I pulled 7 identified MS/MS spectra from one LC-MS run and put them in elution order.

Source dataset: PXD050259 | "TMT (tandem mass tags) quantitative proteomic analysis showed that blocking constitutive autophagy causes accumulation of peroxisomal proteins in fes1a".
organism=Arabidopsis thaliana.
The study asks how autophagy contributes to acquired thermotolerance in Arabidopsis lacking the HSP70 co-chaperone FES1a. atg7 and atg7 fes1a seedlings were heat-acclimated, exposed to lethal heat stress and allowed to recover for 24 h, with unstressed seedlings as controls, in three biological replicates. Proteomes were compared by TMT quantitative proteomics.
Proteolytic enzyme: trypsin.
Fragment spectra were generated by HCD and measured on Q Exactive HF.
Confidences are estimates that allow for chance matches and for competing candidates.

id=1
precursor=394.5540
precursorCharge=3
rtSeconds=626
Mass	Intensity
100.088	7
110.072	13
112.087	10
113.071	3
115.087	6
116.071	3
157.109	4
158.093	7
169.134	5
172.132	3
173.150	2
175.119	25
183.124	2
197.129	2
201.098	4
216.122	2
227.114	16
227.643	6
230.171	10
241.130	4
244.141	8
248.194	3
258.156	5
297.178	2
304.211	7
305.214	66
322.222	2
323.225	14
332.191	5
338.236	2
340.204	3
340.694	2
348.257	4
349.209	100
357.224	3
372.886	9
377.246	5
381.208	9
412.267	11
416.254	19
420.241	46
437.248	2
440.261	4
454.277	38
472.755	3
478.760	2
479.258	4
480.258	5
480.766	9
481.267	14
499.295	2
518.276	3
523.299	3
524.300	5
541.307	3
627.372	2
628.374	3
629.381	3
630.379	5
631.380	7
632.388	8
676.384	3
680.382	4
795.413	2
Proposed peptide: [TMTpro]-DSRPVM[Oxidation]R picked at isotope +1, 0.85
Intensity explained: 55%; Bonds covered: 3 of 6; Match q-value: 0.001
Marked peaks:
112.087  Imm-R-NH3
157.109  y1-H2O
158.093  y1-NH3
175.119  y1
258.156  y2-CH4SO
305.214  cleaved tag
332.191  b3(2+)
349.209  y6-CH4SO(2+)
357.224  y3-CH4SO
372.886  parent-CH4SO(3+)
381.208  y6(2+)
420.241  b1
454.277  y4-CH4SO
518.276  y4

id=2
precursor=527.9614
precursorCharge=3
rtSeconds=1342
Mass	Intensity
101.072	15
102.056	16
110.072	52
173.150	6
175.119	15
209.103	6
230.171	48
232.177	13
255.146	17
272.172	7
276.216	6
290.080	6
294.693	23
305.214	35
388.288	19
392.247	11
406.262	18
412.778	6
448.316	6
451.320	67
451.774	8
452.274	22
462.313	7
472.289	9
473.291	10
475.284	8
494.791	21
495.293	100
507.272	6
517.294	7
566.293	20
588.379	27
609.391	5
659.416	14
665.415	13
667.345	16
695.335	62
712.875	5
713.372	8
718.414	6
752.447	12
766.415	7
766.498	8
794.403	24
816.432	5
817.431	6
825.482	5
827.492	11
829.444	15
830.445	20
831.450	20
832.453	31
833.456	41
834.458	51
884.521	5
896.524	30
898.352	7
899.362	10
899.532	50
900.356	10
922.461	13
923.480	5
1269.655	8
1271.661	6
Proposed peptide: [TMTpro]-TC[Carbamidomethyl]EVQAHK[TMTpro] picked at isotope +1, 0.99
Intensity explained: 35%; Bonds covered: 7 of 7; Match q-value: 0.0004
Marked peaks:
101.072  Imm-Q
102.056  Imm-E
110.072  Imm-H
294.693  y2(2+)
305.214  cleaved tag
406.262  b1
451.320  y1
566.293  b2
588.379  y2
659.416  y3
667.345  a3
695.335  b3
794.403  b4
922.461  b5

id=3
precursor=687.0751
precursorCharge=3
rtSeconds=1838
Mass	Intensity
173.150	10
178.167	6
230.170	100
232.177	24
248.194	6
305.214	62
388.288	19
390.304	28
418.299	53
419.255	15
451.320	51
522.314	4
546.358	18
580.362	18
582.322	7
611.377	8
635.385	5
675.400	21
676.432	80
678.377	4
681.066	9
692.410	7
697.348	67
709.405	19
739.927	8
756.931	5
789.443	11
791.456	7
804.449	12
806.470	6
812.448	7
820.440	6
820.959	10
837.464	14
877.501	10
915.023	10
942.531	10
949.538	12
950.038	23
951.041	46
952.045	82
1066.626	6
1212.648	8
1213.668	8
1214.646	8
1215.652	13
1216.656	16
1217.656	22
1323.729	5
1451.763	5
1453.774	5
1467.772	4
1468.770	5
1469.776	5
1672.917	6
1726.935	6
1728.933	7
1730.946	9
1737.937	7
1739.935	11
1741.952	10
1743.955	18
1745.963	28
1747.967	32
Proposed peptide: [TMTpro]-IQENK[TMTpro]QEEK[TMTpro] picked at isotope +1, 0.99
Intensity explained: 32%; Bonds covered: 8 of 8; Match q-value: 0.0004
Marked peaks:
305.214  cleaved tag
390.304  a1
418.299  b1
451.320  y1
546.358  b2
580.362  y2
611.377  b5(2+)
635.385  y5(2+)
675.400  b3
681.066  parent-NH3(3+)
692.410  y6(2+)
709.405  y3
739.927  b7(2+)
756.931  y7(2+)
789.443  b4
804.449  b8(2+)
812.448  y8-NH3(2+)
820.440  y4-NH3
820.959  y8(2+)
837.464  y4

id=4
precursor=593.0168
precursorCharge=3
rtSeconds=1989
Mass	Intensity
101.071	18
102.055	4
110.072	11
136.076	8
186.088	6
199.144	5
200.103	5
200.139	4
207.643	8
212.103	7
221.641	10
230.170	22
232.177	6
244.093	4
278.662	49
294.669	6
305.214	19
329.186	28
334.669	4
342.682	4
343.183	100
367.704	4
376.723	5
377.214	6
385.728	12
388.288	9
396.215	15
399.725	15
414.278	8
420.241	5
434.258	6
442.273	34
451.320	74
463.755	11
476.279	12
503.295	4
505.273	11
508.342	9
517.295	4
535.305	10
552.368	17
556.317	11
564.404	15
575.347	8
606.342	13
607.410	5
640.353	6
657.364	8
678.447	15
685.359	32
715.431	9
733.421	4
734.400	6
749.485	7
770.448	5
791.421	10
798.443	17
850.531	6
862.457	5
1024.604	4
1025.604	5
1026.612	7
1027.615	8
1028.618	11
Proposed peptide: [TMTpro]-HNEIQTANIK[TMTpro] picked at isotope +1, 0.99
Intensity explained: 60%; Bonds covered: 9 of 9; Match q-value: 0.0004
Marked peaks:
101.071  Imm-Q
102.055  Imm-E
110.072  Imm-H
186.088  int. AN
221.641  b1(2+)
244.093  int. NE
278.662  b2(2+)
305.214  cleaved tag
334.669  b3-NH3(2+)
343.183  b3(2+)
399.725  b4(2+)
414.278  a1
442.273  b1
451.320  y1
463.755  b5(2+)
505.273  b6-H2O(2+)
556.317  b2
564.404  y2
657.364  a3
678.447  y3
685.359  b3
749.485  y4
770.448  a4
798.443  b4
850.531  y5

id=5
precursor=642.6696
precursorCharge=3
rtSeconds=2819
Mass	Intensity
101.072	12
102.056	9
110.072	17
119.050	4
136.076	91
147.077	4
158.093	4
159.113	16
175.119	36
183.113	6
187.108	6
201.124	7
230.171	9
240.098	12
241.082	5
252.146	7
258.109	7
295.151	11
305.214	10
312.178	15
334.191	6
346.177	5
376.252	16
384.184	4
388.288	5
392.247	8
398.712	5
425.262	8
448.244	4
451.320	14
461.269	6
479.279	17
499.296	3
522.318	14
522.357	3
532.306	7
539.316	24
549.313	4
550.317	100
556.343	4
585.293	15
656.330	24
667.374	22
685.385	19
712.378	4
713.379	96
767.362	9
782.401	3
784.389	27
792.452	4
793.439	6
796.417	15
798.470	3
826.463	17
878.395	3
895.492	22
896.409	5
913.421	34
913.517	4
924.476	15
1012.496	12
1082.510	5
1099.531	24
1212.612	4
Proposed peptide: [TMTpro]-SSAYLSVEQAC[Carbamidomethyl]IHR picked at isotope +1, 0.99
Intensity explained: 74%; Bonds covered: 12 of 13; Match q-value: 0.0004
Marked peaks:
101.072  Imm-Q
102.056  Imm-E
110.072  Imm-H
136.076  Imm-Y
158.093  y1-NH3
159.113  int. SV-CO
175.119  y1
183.113  int. LS-H2O
187.108  int. SV
201.124  int. LS
240.098  int. EQ-H2O
258.109  int. EQ
295.151  y2-NH3
305.214  cleaved tag
312.178  y2
384.184  y6-NH3(2+)
392.247  b1
425.262  y3
461.269  b2-H2O
479.279  b2
522.318  a3
532.306  b3-H2O
550.317  b3
585.293  y4
656.330  y5
685.385  a4
713.379  b4
784.389  y6
798.470  a5
826.463  b5
895.492  b6-H2O
896.409  y7-NH3
1012.496  y8
1082.510  y9-NH3
1099.531  y9
1212.612  y10

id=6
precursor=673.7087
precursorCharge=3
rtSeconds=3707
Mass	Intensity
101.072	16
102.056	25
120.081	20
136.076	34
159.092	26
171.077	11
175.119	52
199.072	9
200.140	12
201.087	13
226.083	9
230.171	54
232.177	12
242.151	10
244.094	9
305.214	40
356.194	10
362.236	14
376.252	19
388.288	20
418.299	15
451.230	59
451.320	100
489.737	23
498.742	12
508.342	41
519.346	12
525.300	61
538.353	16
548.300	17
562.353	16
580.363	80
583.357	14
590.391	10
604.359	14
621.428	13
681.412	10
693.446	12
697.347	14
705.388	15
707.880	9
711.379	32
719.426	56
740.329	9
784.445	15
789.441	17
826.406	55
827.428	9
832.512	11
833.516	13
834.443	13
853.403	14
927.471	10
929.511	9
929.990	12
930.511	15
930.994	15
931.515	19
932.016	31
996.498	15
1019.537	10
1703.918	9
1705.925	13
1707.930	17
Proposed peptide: [TMTpro]-ALDK[TMTpro]ELSSDFER picked at isotope +1, 0.99
Intensity explained: 21%; Bonds covered: 6 of 11; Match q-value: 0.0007
Marked peaks:
102.056  Imm-E
120.081  Imm-F
175.119  y1
305.214  cleaved tag
376.252  b1
451.230  y3
583.357  b5(2+)
604.359  b3
707.880  y9(2+)
740.329  y6
784.445  b9(2+)
853.403  y7

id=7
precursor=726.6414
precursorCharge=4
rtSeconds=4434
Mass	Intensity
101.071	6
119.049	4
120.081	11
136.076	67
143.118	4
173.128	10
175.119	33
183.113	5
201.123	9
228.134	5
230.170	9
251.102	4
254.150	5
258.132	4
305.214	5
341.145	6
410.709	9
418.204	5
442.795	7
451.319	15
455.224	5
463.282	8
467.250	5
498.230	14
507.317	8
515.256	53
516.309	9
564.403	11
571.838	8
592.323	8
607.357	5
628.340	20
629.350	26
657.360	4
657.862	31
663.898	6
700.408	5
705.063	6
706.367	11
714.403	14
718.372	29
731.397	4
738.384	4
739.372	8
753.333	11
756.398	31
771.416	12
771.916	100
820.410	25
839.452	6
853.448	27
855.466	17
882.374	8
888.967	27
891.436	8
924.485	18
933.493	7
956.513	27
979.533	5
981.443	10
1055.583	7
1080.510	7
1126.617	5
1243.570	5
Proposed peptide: [TMTpro]-FK[TMTpro]EEDGIDYAAVTVQLPGGER picked at isotope +1, 0.99
Intensity explained: 70%; Bonds covered: 17 of 20; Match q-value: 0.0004
Marked peaks:
101.071  Imm-Q
120.081  Imm-F
136.076  Imm-Y
173.128  int. VT-CO
175.119  y1
183.113  int. VT-H2O
201.123  int. VT
228.134  int. VQ
258.132  y5(2+)
305.214  cleaved tag
341.145  int. PGGE
418.204  y4
442.795  b2(2+)
498.230  y5-NH3
507.317  b3(2+)
515.256  y5
571.838  b4(2+)
628.340  y6
629.350  b5(2+)
657.862  b6(2+)
714.403  b7(2+)
738.384  y14(2+)
739.372  y7-NH3
756.398  y7
771.916  b8(2+)
853.448  b9(2+)
855.466  y8
888.967  b10(2+)
924.485  b11(2+)
956.513  y9
1055.583  y10
1126.617  y11